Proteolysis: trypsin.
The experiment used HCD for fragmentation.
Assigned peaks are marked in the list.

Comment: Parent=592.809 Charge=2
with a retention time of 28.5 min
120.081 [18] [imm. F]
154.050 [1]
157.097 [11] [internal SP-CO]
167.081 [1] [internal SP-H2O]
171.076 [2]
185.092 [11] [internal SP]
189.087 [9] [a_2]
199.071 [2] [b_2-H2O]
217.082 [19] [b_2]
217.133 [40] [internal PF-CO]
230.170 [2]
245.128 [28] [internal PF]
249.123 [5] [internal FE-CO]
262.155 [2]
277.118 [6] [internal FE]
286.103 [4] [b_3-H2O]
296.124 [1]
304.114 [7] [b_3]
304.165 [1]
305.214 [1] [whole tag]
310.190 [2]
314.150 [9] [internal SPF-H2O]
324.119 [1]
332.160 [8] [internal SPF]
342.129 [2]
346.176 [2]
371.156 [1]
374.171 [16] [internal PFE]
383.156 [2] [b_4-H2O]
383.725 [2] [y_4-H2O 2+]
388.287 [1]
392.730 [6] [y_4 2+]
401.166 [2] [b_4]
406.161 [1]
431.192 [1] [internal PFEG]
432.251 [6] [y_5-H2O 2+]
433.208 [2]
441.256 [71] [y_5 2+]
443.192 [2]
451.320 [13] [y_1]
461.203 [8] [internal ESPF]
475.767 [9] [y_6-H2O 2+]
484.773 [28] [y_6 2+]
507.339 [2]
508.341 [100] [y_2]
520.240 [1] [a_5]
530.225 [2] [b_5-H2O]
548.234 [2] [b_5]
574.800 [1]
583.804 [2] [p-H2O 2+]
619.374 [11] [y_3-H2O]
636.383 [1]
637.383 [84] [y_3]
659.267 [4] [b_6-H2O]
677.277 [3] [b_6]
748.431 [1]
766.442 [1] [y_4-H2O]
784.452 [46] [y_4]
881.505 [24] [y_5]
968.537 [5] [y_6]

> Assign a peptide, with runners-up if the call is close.
SESPFEGK(tmtpro)
Estimated probability: 0.99
Could also be: -

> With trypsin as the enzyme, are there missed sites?
Missed cleavages: none.

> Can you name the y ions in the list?
y1, y2, y3, y4, y5 and y6.